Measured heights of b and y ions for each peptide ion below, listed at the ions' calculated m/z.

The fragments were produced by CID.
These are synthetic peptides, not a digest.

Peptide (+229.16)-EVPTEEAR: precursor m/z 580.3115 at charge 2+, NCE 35
- 914.467:100 = b(6)
- 246.156:71 = y(2)
- 458.281:50 = b(2)
- 785.424:45 = b(5)
- 702.342:37 = y(6)
- 359.213:36 = b(1)
- 801.410:28 = y(7)
- 375.199:22 = y(3)
- 985.504:21 = b(7)
- 656.382:10 = b(4)
- 175.119:9 = y(1)
- 555.334:4 = b(3)
- 605.289:2 = y(5)
- 303.148:1 = y(5)++

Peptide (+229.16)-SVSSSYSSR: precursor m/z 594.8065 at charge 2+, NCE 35
- 773.342:100 = y(7)
- 677.367:89 = b(5)
- 927.462:88 = b(7)
- 840.430:87 = b(6)
- 872.411:79 = y(8)
- 1014.494:64 = b(8)
- 317.202:58 = b(1)
- 416.271:45 = b(2)
- 503.303:38 = b(3)
- 686.310:29 = y(6)
- 512.246:22 = y(4)
- 175.119:21 = y(1)
- 262.151:11 = y(2)
- 349.183:9 = y(3)
- 599.278:5 = y(5)
- 300.143:3 = y(5)++
- 387.175:1 = y(7)++
- 590.335:1 = b(4)

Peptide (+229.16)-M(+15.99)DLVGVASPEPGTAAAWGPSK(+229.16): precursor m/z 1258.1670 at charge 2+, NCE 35
- 1497.790:100 = y(13)
- 1271.695:85 = y(11)
- 860.475:62 = b(6)
- 931.512:62 = b(7)
- 1018.544:62 = b(8)
- 617.382:54 = y(4)
- 803.461:54 = y(5)
- 1584.822:54 = y(14)
- 1655.859:54 = y(15)
- 704.385:31 = b(4)
- 1499.761:31 = b(13)
- 1811.949:31 = y(17)
- 1898.952:31 = b(17)
- 376.276:23 = y(1)
- 492.233:23 = b(2)
- 560.361:23 = y(3)
- 874.498:23 = y(6)
- 945.536:23 = y(7)
- 605.317:15 = b(3)
- 761.406:15 = b(5)
- 956.012:15 = y(18)++
- 1016.573:15 = y(8)
- 1115.597:15 = b(9)
- 1117.620:15 = y(9)
- 1712.873:15 = b(16)
- 1754.927:15 = y(16)
- 1174.642:8 = y(10)
- 1398.714:8 = b(12)
- 1641.836:8 = b(15)
- 1911.017:8 = y(18)
- 1955.973:8 = b(18)

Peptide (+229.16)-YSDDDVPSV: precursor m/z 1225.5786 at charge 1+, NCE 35
- 825.346:100 = b(5)
- 924.415:89 = b(6)
- 710.319:18 = b(4)
- 595.292:11 = b(3)
- 1108.500:5 = b(8)
- 1021.468:3 = b(7)
- 393.234:1 = b(1)
- 480.266:1 = b(2)

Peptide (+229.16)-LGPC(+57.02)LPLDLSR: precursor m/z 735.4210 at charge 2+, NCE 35
- 1095.607:100 = b(8)
- 1127.588:76 = y(10)
- 375.235:75 = y(3)
- 770.443:49 = b(5)
- 343.254:32 = b(1)
- 1070.566:31 = y(9)
- 700.399:28 = y(6)
- 400.276:20 = b(2)
- 657.359:18 = b(4)
- 980.580:12 = b(7)
- 1295.723:10 = b(10)
- 813.483:8 = y(7)
- 1208.691:8 = b(9)
- 490.262:5 = y(4)
- 973.514:4 = y(8)
- 262.151:2 = y(2)
- 867.496:2 = b(6)
- 497.328:1 = b(3)
- 603.346:1 = y(5)

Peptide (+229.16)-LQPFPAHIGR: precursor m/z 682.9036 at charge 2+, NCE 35
- 894.494:100 = y(8)
- 471.313:60 = b(2)
- 343.254:39 = b(1)
- 650.373:32 = y(6)
- 1022.553:31 = y(9)
- 510.795:22 = b(7)++
- 883.524:17 = b(6)
- 715.434:16 = b(4)
- 1190.688:9 = b(9)
- 1020.583:8 = b(7)
- 345.224:7 = y(3)
- 482.283:7 = y(4)
- 595.848:7 = b(9)++
- 553.320:6 = y(5)
- 567.337:6 = b(8)++
- 797.442:6 = y(7)
- 511.780:5 = y(9)++
- 568.366:5 = b(3)
- 1133.667:3 = b(8)
- 232.140:2 = y(2)
- 812.487:2 = b(5)
- 325.690:1 = y(6)++
- 447.751:1 = y(8)++

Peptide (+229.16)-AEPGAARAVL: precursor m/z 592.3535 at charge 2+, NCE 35
- 754.457:100 = y(8)
- 430.250:74 = b(2)
- 441.753:43 = b(7)++
- 527.303:39 = b(3)
- 477.272:19 = b(8)++
- 655.361:17 = b(5)
- 301.207:16 = b(1)
- 883.500:14 = y(9)
- 726.398:9 = b(6)
- 584.324:4 = b(4)
- 657.404:3 = y(7)
- 231.170:2 = y(2)
- 302.207:2 = y(3)
- 529.346:2 = y(5)
- 300.695:1 = y(6)++
- 458.309:1 = y(4)
- 600.383:1 = y(6)

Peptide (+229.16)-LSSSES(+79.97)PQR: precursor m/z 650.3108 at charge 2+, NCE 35
- 400.230:100 = y(3)
- 733.393:24 = b(5)
- 604.350:12 = b(4)
- 567.229:10 = y(4)
- 1125.503:10 = b(8)
- 343.254:6 = b(1)
- 430.286:5 = b(2)
- 900.391:5 = b(6)
- 957.367:5 = y(8)
- 517.318:4 = b(3)
- 435.671:3 = y(7)++
- 303.178:2 = y(2)
- 696.271:2 = y(5)
- 783.303:2 = y(6)
- 870.335:2 = y(7)